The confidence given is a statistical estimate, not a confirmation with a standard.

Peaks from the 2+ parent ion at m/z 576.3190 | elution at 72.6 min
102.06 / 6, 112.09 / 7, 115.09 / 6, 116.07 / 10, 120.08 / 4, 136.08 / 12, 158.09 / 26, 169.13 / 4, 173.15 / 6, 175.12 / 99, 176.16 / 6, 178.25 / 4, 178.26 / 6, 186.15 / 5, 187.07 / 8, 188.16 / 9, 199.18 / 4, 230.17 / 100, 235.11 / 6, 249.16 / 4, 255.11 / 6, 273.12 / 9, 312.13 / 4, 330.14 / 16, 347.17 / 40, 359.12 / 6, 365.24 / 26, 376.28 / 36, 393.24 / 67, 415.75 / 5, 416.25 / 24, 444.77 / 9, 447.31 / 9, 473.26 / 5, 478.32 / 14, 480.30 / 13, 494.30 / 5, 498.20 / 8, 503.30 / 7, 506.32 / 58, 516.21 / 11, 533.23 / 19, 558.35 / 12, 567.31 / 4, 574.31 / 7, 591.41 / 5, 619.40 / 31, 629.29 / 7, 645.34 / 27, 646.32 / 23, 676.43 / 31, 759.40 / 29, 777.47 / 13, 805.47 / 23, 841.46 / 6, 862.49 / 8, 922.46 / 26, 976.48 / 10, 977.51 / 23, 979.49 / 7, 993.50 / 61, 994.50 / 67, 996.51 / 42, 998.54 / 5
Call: (+229.16)-YILGEGDR (prob. 0.99)
Chemical formula: C48[13C]4H83N12[15N]O16
Precursor mass error: +4.3 ppm
Intensity explained: 60%
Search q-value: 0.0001
Protein: Flagellar biosynthesis protein FlhF (Dhaf_4133, B8FTQ0)
Position in protein: 403-410
Order not fixed by the main ion series: none
Labelled peaks: 102.06 = E immonium; 112.09 = R-NH3 immonium; 136.08 = Y immonium; 158.09 = y(1)-NH3; 175.12 = y(1); 187.07 = int(GE); 230.17 = whole tag; 273.12 = y(2)-NH3; 330.14 = y(3)-NH3; 347.17 = y(3); 359.12 = int(GEGD); 365.24 = a(1); 393.24 = b(1); 478.32 = a(2); 506.32 = b(2); 516.21 = y(5)-NH3; 533.23 = y(5); 567.31 = parent-H2O 2+; 591.41 = a(3); 619.40 = b(3); 629.29 = y(6)-NH3; 646.32 = y(6); 676.43 = b(4); 759.40 = y(7); 777.47 = a(5); 805.47 = b(5); 862.49 = b(6); 977.51 = b(7)

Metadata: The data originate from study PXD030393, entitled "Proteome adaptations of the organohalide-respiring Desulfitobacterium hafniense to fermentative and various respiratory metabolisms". In terms of species, the sample is from Desulfitobacterium hafniense DCB-2. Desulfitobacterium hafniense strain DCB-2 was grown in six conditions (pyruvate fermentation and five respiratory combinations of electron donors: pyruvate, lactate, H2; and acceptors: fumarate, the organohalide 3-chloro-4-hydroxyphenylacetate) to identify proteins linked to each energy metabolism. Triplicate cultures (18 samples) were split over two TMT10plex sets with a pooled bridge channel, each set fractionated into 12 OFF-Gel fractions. Digestion protease: trypsin. Note that the data were acquired on Orbitrap Fusion Lumos with HCD fragmentation.